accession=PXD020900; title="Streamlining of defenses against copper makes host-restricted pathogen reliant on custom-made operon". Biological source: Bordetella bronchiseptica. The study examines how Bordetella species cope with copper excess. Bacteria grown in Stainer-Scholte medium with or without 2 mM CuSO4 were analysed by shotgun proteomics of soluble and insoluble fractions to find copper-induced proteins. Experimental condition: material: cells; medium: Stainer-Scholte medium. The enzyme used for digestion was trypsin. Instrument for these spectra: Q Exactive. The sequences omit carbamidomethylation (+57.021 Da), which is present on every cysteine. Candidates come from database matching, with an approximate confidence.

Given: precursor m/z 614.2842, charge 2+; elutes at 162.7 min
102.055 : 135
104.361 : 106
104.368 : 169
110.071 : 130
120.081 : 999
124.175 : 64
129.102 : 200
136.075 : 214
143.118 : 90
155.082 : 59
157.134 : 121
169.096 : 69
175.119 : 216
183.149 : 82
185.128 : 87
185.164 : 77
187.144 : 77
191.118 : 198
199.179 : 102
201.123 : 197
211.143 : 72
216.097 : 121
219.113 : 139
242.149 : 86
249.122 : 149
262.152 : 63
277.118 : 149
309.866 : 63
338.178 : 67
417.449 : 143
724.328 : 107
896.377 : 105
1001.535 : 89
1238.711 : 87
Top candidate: FALGDAFDESR (99%)
Modified residues: none | Precursor mass error: -2.4 ppm | Intensity explained: 42% | Bond coverage: 5 of 10 | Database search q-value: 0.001 | Protein: asparagine synthase (glutamine-hydrolyzing) (asnB_3, A0ABR4RGB7) | Residues: 291-301 | Species: Bordetella bronchiseptica | Neutral mass: 1226.554 Da | Order taken from the database: F1-A2, G4-D5, A6-E9
Fragment annotation:
  120.081 immonium F
  175.119 y(1)
  191.118 a(2)
  219.113 b(2)
  102.055 immonium E
  724.328 y(6)
  896.377 y(8)
  242.149 internal ALG
  262.152 y(2)